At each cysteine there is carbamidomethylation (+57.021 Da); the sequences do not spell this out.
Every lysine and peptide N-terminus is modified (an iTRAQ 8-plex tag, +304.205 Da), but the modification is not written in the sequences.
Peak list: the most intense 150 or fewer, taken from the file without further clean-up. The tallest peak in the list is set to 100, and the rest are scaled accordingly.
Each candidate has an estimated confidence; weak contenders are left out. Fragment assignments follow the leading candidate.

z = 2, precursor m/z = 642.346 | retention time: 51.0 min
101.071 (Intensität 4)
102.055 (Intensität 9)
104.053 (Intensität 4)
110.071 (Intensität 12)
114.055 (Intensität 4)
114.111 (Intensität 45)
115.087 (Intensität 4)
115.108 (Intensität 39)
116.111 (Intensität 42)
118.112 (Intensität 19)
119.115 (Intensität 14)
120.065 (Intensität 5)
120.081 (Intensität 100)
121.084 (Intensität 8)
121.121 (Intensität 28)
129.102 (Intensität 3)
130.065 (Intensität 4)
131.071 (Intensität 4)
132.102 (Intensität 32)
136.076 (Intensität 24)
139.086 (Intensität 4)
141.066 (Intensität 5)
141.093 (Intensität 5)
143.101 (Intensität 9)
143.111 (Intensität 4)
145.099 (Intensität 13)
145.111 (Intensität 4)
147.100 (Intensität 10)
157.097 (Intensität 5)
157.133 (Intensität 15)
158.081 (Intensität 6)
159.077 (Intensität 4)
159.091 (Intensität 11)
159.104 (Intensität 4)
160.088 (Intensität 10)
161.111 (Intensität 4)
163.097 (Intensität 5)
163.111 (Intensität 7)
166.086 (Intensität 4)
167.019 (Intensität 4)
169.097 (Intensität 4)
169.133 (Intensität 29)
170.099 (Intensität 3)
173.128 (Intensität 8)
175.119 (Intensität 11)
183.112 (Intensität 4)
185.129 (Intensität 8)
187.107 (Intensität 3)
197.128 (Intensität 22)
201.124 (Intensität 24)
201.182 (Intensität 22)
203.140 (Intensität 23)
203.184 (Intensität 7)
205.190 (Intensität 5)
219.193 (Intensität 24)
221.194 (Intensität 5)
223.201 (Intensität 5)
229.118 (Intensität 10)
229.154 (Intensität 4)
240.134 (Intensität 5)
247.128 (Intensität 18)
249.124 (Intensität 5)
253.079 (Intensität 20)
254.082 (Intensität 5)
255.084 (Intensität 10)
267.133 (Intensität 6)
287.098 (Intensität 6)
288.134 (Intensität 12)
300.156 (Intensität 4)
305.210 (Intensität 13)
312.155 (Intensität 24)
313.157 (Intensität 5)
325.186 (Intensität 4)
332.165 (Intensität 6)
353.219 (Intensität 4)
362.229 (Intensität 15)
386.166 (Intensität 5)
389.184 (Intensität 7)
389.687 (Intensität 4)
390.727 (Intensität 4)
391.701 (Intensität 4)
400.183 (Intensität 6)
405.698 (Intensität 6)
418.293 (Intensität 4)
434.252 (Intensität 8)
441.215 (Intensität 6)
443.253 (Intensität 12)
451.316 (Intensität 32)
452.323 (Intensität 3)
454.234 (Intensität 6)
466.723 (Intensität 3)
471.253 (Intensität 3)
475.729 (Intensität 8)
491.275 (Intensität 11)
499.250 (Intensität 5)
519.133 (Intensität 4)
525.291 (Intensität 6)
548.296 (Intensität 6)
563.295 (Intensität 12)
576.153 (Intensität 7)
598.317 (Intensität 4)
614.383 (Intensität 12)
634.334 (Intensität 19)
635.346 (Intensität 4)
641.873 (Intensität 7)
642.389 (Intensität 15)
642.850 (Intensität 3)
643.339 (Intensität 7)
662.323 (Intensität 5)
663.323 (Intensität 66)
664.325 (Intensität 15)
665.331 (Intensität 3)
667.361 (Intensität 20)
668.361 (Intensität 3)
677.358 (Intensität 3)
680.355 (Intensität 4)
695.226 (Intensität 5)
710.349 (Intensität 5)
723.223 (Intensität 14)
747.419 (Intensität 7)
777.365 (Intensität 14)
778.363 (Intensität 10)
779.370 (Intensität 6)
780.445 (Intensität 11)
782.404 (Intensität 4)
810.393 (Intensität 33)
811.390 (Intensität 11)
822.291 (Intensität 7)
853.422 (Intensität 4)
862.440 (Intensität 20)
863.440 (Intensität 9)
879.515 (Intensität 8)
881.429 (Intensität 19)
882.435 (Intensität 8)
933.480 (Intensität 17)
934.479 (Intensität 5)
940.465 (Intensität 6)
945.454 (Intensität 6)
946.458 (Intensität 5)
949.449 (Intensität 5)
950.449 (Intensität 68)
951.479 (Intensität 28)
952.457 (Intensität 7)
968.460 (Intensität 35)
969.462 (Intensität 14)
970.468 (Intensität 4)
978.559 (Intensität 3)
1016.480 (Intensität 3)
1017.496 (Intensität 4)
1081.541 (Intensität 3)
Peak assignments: imm. E at 102.055, tag reporter at 114.111, tag reporter at 115.108, tag reporter at 116.111, tag reporter at 118.112, tag reporter at 119.115, tag reporter at 121.121, y1 at 132.102, y2-H2O at 185.129, y2 at 203.140, tag ion at 305.210, b1 at 362.229, b2 at 491.275, b3 at 548.296, b4 at 663.323, b4 M+1 at 664.325, b4 M+2 at 665.331, b5 at 810.393, b5 M+1 at 811.390, b6 at 881.429, b6 M+1 at 882.435, a7 at 940.465, b7-H2O at 950.449, b7 at 968.460, b7 M+1 at 969.462, b7 M+2 at 970.468, b8 at 1081.541
Top candidate: GEGDFASLAI
Certainty: 99%
PTMs: only the fixed ones; Monoisotopic mass: 1282.6712 Da; Explained intensity: 35%; Backbone bonds with an ion: 9 of 9; Source protein: Putative basement membrane-specific heparan sulfate proteoglycan core protein isoform X11 (C7M84_005268, A0A3R7SUV3); Protein positions: 2053-2062; Taxon: Penaeus vannamei; Cleavage: one end was not made by the enzyme; Order taken from the database: none

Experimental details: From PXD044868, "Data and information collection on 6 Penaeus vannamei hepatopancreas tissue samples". Species of origin: Penaeus vannamei. Sample details: material: hepatopancreas; treatment: white spot syndrome virus infection; time: 12 h post infection. The proteins underwent trypsin digestion. Which instrument? Q Exactive HF.